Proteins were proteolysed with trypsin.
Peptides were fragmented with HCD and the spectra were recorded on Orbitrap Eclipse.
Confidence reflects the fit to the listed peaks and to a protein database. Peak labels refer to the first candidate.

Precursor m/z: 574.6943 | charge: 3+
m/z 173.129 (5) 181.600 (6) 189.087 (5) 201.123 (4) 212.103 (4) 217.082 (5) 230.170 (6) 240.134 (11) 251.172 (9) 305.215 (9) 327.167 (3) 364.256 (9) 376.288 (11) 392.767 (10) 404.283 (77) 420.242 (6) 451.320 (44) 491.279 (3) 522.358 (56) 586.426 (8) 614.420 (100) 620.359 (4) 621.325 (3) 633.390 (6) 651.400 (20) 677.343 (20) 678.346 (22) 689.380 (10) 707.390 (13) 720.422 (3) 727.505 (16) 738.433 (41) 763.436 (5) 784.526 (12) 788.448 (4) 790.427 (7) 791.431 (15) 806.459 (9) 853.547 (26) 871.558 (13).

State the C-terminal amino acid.
It is lysine (K).

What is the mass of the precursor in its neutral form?
1721.061 Da, the result of (m/z minus 1.00728) times 3.

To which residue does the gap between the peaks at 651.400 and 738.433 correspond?
Gap of 87.033 observed, consistent with residue mass 87.032 for serine (S).

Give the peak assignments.
| m/z | ion |
|---|---|
| 451.320 | y1 +K[TMTpro] |
| 522.358 | y2 +A |
| 651.400 | y3 +E |
| 738.433 | y4 +S |
| 404.283 | b1 +[TMTpro]-V |
| 614.420 | b3 +PL |
| 727.505 | b4 +I |
| 784.526 | b5 +G |
| 871.558 | b6 +S |
| 633.390 | y3-H2O |
| 720.422 | y4-H2O |
| 853.547 | b6-H2O |
| 376.288 | a1 |
| 586.426 | a3 |
| 173.129 | int(SL-CO) |
| 189.087 | int(SE-CO) |
| 201.123 | int(SL) |
| 217.082 | int(SE) |
| 305.215 | tag ion |

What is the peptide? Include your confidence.
[TMTpro]-VPLIGSLSEAK[TMTpro] (very high, 99%)

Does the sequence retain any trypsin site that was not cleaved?
Count: 0.

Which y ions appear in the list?
y1, y2, y3 and y4.